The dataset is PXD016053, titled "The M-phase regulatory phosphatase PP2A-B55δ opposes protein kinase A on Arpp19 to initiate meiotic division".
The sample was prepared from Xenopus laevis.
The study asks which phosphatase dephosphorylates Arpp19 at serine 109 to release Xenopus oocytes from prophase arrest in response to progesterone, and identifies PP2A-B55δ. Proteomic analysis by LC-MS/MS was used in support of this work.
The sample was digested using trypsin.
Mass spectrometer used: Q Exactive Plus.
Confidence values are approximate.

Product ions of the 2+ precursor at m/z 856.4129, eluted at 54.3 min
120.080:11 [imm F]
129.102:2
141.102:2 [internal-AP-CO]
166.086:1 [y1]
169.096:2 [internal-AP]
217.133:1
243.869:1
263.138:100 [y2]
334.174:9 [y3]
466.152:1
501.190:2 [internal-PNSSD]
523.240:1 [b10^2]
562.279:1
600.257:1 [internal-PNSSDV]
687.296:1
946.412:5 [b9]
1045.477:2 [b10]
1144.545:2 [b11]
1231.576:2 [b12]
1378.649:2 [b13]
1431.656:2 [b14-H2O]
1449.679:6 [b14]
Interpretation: TKESPNSSDVVSFAPF - 0.90
Mods: none
Matched intensity: 94%
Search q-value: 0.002